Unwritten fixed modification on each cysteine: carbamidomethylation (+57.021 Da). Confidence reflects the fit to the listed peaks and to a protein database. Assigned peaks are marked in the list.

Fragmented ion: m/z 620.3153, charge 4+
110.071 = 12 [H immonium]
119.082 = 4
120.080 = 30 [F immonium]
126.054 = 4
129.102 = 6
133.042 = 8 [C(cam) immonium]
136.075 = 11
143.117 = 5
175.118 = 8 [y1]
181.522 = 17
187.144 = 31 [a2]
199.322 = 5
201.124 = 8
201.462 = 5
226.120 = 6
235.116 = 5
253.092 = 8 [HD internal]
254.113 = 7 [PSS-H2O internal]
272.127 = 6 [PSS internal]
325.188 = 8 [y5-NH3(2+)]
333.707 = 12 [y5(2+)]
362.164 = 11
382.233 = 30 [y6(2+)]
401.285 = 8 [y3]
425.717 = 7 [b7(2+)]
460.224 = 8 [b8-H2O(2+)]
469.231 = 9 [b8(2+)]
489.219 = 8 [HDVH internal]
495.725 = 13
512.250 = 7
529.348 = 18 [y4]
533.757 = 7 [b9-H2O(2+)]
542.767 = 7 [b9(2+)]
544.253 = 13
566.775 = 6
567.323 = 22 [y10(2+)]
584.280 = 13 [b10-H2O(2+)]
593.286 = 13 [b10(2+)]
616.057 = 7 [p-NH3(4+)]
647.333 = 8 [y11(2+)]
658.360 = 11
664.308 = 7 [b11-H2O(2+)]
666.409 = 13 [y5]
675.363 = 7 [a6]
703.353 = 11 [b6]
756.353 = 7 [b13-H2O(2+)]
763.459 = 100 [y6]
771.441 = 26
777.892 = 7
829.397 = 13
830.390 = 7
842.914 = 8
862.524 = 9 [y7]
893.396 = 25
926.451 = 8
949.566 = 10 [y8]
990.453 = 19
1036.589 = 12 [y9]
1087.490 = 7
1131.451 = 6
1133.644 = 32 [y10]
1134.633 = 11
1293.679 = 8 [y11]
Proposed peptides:
1. TLHDVHFSFTCPSSVPHQILR | 0.99
Mods: only the fixed ones | Formula: C111H168N32O31S | Matched intensity: 65% | Bond coverage: 14 of 20 | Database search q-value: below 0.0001 | Observed mass: 2477.232 Da | Residues the ladder does not order: T1-H6

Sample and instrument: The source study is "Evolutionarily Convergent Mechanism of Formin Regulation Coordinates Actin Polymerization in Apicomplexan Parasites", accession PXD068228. This sample is of Toxoplasma gondii ME49 origin. Sample conditions: strain: ME49; extract: in-gel tryptic digest. The proteins underwent trypsin digestion. MS/MS acquired on Orbitrap Eclipse.